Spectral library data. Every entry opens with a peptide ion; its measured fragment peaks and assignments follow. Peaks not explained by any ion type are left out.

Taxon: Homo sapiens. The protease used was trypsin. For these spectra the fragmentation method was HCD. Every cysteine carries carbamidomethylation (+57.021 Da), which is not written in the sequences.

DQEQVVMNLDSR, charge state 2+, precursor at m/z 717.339
```text
add_peak(175.12, 13) <y1>
add_peak(227.07, 11) <b2-NH3>
add_peak(244.09, 54) <b2>
add_peak(258.11, 12) <int. QE>
add_peak(262.15, 44) <y2>
add_peak(316.15, 7) <int. LDS>
add_peak(356.11, 8) <b3-NH3>
add_peak(373.14, 13) <b3>
add_peak(377.18, 6) <y3>
add_peak(484.16, 8) <b4-NH3>
add_peak(490.26, 7) <y4>
add_peak(600.26, 25) <b5>
add_peak(604.30, 22) <y5>
add_peak(735.34, 82) <y6>
add_peak(834.41, 100) <y7>
add_peak(933.48, 75) <y8>
add_peak(1061.55, 29) <y9>
add_peak(1190.58, 32) <y10>
```
ID confidence: 99%

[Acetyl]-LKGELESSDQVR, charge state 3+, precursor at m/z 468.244
```text
add_peak(102.05, 47) <immonium E>
add_peak(128.11, 29) <a1>
add_peak(171.11, 16) <b3++>
add_peak(175.07, 9) <int. SS>
add_peak(175.12, 17) <y1>
add_peak(187.07, 7) <int. GE>
add_peak(266.19, 9) <b2-H2O>
add_peak(274.19, 19) <y2>
add_peak(302.65, 7) <y5++>
add_peak(385.22, 20) <y3-NH3>
add_peak(402.25, 36) <y3>
add_peak(470.26, 45) <b4>
add_peak(517.28, 55) <y4>
add_peak(583.34, 23) <b5>
add_peak(604.30, 72) <y5>
add_peak(673.33, 10) <y6-H2O>
add_peak(691.34, 100) <y6>
add_peak(802.36, 18) <y7-H2O>
add_peak(820.38, 20) <y7>
```
ID confidence: 99%